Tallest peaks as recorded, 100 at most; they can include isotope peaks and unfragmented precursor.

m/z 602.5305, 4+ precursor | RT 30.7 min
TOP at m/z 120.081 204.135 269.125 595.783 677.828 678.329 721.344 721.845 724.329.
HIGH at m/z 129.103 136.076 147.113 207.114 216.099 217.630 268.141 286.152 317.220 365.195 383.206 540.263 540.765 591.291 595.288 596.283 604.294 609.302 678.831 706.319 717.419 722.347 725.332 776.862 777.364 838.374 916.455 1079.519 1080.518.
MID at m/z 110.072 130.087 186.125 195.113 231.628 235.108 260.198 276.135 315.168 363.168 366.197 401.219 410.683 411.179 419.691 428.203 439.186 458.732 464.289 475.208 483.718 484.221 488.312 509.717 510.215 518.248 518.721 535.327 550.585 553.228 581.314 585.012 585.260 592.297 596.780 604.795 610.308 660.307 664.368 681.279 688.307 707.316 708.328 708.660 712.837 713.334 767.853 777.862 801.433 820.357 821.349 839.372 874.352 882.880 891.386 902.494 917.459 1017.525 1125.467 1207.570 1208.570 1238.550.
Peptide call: ERPPEDNQSFQYDHEAFLGK
Certainty: 0.99
Not ruled out: none close
Chemical formula: C106H151N29O36
Calculated mass: 2406.0877 Da
Intensity explained: 86%
Backbone bonds with an ion: 17 of 19
Source protein: Reticulocalbin-1 (RCN1, Q15293)
Organism: Homo sapiens
Observed mass: 2406.093 Da
Fragment ions: y12^2 721.344; y12^2 iso1 721.845; y10-NH3^2 595.783; y11^2 677.828; y2 204.135; b6 724.329; y11^2 iso1 678.329; b2-NH3 269.125; imm. F 120.081; b2 286.152; b3-H2O 365.195; y10-NH3^2 iso1 596.283; b2-H2O 268.141; y10-H2O^2 595.288; y9 1079.519; y12^2 iso2 722.347; b5-H2O 591.291; b7 838.374; b5 609.302; y10^2 604.294; QS internal 216.099; y13-NH3^2 776.862; y9^2 540.263; b6-H2O 706.319; y1-H2O 129.103; y3 317.220; b6 iso1 725.332; SF-CO internal 207.114; y1 147.113; imm. Y 136.076; y9^2 iso1 540.765; y11^2 iso2 678.831; y8 916.455; y9 iso1 1080.518; y13-NH3^2 iso1 777.364; b3 383.206; y5 535.327; y7 801.433; FQ internal 276.135; b7 iso1 839.372; b7-NH3 821.349; y1-NH3 130.087; y10^2 iso1 604.795; y4 464.289; b8^2 483.718; b7-H2O 820.357; y7^2 401.219; y6 664.368; y8 iso1 917.459; b7^2 419.691; b5 iso1 610.308; imm. H 110.072; y10-NH3^2 iso2 596.780; y2-H2O 186.125; PPEDN internal 553.228; b7-H2O^2 410.683; b5-H2O iso1 592.297; b8^2 iso1 484.221; b6-H2O iso1 707.316; y12-NH3^2 712.837; PPED internal 439.186; b8-NH3^2 475.208; y13-NH3^2 iso2 777.862; b7-NH3^2 411.179; y10 iso1 1208.570; y12-NH3^2 iso1 713.334; y8^2 458.732; y10 1207.570; SF internal 235.108; b4-H2O^2 231.628; b9-NH3^2 518.721; QSF internal 363.168; PP internal 195.113; b3-H2O iso1 366.197

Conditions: The biological material was derived from Homo sapiens. The technique used to fragment the peptides was HCD.